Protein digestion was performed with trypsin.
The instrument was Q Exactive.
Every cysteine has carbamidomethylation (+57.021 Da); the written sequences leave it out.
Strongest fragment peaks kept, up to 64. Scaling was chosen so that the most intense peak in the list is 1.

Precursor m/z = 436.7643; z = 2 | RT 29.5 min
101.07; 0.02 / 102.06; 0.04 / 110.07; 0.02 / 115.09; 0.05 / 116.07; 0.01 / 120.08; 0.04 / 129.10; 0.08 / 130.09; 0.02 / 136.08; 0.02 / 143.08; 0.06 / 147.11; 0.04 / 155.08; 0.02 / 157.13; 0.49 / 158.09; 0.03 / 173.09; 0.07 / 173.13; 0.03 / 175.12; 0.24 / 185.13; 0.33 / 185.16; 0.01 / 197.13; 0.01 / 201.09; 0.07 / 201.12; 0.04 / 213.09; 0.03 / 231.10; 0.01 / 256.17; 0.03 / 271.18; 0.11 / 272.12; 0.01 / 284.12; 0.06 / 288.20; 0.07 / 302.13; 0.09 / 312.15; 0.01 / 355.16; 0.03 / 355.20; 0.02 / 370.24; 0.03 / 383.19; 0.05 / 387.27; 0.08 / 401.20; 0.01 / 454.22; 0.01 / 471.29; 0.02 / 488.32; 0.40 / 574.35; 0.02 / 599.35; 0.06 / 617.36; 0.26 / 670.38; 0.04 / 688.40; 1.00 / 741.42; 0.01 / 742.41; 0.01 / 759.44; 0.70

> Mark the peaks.
175.12 -> y1 +R; 288.20 -> y2 +I; 387.27 -> y3 +V; 488.32 -> y4 +T; 617.36 -> y5 +E; 688.40 -> y6 +A; 759.44 -> y7 +A; 185.13 -> b2 +LA; 256.17 -> b3 +A; 158.09 -> y1-NH3; 271.18 -> y2-NH3; 370.24 -> y3-NH3; 471.29 -> y4-NH3; 599.35 -> y5-H2O; 670.38 -> y6-H2O; 741.42 -> y7-H2O; 742.41 -> y7-NH3; 157.13 -> a2; 115.09 -> int. AA-CO; 143.08 -> int. AA; 173.09 -> int. AE-CO; 173.13 -> int. TV-CO; 201.09 -> int. AE; 201.12 -> int. TV; 213.09 -> int. ET-H2O; 231.10 -> int. ET; 272.12 -> int. AAE; 284.12 -> int. AET-H2O; 302.13 -> int. AET; 401.20 -> int. AETV; 102.06 -> Imm-E

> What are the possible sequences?
LAAETVIR
Confidence: confident

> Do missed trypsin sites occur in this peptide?
Zero missed sites.

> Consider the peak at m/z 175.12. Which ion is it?
Ion y1 is the peak at m/z 175.12: the last residue (R), charge 1+.

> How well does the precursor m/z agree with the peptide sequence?
Using the theoretical m/z of 436.7636, one obtains an error of +1.5 ppm.